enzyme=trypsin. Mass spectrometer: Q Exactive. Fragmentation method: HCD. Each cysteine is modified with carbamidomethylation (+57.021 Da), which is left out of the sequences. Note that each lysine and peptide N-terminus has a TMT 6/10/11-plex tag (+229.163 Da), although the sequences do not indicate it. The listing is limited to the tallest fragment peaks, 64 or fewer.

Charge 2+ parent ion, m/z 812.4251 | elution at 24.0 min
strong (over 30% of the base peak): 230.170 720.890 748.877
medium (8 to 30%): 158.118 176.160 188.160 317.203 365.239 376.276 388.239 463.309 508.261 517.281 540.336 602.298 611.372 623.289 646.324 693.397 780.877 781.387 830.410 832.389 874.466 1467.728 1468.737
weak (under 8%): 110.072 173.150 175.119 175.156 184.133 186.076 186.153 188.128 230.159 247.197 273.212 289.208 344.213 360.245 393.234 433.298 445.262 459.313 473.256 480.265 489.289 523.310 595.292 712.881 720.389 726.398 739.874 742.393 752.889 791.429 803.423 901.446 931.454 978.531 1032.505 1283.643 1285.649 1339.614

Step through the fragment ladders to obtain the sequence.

The precursor at m/z 812.4251, charge 2+, has a neutral mass of 1622.836 Da.

In the y series, reading runs from the C-terminus and begins at water plus a proton (19.018):
y1 376.276: +357.258 = K(+229.16)
y2 463.309: +87.033 = S
y4 693.397: +230.088 = a gap consistent with E + T
y 978.531: +285.134 = a gap consistent with E + R, or V + W
Going from the last y ion to the whole peptide (MH+): 645.31 = an unresolved gap

Reading the b ions from the N-terminus, with a proton (1.007) as the start:
b1 317.203: +316.196 = S with the terminal +229.16
b2 388.239: +71.036 = A
b3 517.281: +129.042 = E
b4 646.324: +129.043 = E
b 832.389: +186.065 = a gap consistent with W, or A + D, or E + G
b 931.454: +99.065 = V
b 1032.505: +101.051 = T
The gap from the last b ion to the whole peptide (MH+, less water) is 573.33, which corresponds to an unresolved gap

Given the precursor mass, the b ion at 1032.505 and the y ion at 463.309 break bonds that are 129.04 apart: E

These steps get as far as SAEE{186.065}VTESK, leaving the gaps open.

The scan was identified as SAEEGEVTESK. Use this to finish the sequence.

GE accounts for the 186.065 gap (calc. 186.064).
Calculated mass 1622.840 Da; observed 1622.836 Da.

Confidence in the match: 0.99
Interpreted peaks:
376.276 y1
463.309 y2
693.397 y4
978.531 y7
317.203 b1
388.239 b2
517.281 b3
646.324 b4
832.389 b6
931.454 b7
1032.505 b8
289.208 a1
360.245 a2
489.289 a3
803.423 p-H2O^2+
230.170 tag ion